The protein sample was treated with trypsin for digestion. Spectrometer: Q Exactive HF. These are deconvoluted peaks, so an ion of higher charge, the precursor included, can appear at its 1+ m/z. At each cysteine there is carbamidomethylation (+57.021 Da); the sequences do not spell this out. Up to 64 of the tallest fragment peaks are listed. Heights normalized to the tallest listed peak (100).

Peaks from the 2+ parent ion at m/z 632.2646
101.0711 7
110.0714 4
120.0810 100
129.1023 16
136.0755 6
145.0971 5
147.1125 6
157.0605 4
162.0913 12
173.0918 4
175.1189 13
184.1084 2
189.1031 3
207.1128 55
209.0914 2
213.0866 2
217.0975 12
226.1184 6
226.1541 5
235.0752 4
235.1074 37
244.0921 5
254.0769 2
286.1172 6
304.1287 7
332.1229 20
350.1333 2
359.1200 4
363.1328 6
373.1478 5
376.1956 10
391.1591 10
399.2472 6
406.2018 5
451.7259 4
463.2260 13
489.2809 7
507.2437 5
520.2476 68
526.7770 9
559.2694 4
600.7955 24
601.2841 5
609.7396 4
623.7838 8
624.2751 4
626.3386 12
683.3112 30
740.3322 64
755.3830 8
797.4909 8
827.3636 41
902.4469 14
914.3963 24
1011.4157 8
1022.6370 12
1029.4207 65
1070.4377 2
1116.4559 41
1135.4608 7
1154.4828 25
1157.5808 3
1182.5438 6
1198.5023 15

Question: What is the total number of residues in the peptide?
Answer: Peptide length = 13 residues.

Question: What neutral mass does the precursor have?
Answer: It comes to 1262.515 Da, via (m/z − 1.00728) × 2.

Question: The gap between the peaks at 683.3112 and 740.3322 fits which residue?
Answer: Observed difference: 57.0210. Matching residue: glycine (G). Residue mass: 57.0215.

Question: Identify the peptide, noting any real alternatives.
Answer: FSS[+27.9949]SSGYGGGSSR
Reliability: probable

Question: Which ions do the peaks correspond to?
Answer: 175.12 [y1] | 406.20 [y4] | 463.23 [y5] | 520.25 [y6] | 683.31 [y7] | 740.33 [y8] | 827.36 [y9] | 914.40 [y10] | 1029.42 [y11] | 1116.46 [y12] | 235.11 [b2] | 350.13 [b3] | 1011.42 [y11-H2O] | 217.10 [b2-H2O] | 332.12 [b3-H2O] | 207.11 [a2] | 120.08 [immonium F] | 136.08 [immonium Y]

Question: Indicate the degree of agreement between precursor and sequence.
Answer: The calculated value is m/z 632.2655, and the resulting error is -1.4 ppm.